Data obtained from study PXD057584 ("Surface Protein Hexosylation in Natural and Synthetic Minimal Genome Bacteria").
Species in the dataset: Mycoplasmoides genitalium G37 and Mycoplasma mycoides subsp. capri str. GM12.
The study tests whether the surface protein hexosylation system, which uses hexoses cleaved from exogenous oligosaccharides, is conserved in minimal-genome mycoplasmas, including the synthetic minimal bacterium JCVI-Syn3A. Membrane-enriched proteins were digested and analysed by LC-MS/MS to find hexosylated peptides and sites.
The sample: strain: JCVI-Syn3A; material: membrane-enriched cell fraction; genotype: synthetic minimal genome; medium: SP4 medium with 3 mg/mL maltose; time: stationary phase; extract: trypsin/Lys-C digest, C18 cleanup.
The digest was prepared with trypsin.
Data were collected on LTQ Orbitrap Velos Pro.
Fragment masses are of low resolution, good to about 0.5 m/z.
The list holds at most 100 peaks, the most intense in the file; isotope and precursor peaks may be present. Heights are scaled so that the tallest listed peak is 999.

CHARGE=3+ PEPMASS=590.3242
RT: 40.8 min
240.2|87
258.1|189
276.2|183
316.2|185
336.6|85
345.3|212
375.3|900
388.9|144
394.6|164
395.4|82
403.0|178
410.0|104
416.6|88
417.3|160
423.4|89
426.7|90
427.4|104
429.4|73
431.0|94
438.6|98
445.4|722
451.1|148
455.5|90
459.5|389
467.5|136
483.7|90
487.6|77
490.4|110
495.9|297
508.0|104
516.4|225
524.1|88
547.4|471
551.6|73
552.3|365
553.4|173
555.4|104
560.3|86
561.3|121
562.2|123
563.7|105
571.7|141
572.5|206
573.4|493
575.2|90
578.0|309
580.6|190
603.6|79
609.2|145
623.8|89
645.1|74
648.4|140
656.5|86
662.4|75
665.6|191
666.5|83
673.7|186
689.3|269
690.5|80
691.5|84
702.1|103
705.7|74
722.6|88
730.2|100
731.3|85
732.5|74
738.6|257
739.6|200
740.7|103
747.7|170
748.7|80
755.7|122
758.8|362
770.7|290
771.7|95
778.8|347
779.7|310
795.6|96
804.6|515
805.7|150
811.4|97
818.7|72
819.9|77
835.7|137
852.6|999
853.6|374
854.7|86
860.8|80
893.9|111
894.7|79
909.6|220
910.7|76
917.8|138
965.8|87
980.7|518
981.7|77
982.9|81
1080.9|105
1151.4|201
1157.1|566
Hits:
1. VIGH(+57.02)LNILNFTDVEK (confidence 55%)
2. (+57.02)-VIGHLNILNFTDVEK (confidence 20%)
Marked peaks under the best match: 276.2 [y2]; 375.3 [y3]; 403.0 [b7 2+]; 459.5 [b8 2+]; 483.7 [y8 2+]; 490.4 [y4]; 516.4 [b9 2+]; 691.5 [b6]; 738.6 [y6]; 747.7 [b13 2+]; 778.8 [y13 2+]; 804.6 [b7]; 805.7 [b7 isotope]; 835.7 [y14 2+]; 852.6 [y7]; 853.6 [y7 isotope]; 917.8 [b8]; 965.8 [y8]